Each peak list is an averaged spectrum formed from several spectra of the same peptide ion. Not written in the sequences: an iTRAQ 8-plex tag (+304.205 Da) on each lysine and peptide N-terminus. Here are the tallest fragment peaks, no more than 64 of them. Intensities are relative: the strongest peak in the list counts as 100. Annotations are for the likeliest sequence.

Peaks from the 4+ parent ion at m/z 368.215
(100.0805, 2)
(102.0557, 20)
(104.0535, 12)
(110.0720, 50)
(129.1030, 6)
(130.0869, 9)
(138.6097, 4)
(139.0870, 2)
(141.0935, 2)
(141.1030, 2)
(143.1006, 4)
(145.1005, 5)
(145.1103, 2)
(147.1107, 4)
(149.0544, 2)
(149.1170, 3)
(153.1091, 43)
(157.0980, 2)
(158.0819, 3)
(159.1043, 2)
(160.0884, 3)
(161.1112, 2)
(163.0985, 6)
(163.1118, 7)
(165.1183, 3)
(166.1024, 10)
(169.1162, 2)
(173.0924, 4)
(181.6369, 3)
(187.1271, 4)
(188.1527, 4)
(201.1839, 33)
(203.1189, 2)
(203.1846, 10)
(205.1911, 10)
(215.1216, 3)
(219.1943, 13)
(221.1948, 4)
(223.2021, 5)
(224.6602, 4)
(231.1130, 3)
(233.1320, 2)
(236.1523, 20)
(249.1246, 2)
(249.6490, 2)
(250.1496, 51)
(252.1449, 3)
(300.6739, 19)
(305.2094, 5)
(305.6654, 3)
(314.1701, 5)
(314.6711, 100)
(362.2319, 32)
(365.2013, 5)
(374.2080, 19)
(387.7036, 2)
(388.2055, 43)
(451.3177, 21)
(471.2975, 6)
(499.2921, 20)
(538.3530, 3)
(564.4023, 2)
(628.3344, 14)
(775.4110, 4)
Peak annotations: 451.3177 (y1 +K) | 564.4023 (y2 +L) | 362.2319 (b1 +G) | 499.2921 (b2 +H) | 250.1496 (b2²⁺) | 628.3344 (b3 +E) | 314.6711 (b3²⁺) | 388.2055 (b4²⁺ +F) | 305.6654 (b3-H2O²⁺) | 471.2975 (a2) | 102.0557 (E immonium) | 104.0535 (M immonium) | 110.0720 (H immonium) | 305.2094 (intact tag)
Possible peptides:
1. GHEFMLK - 0.99
Modifications: only the fixed ones
Chemical formula: C53[13C]14H108N16[15N]2O16S
Calculated monoisotopic mass: 1468.8322 Da
Share of listed intensity explained: 54%
Bonds covered: 6 of 6
Protein's organism: Escherichia coli

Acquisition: The sample is from Escherichia coli. Fragmentation was carried out by HCD.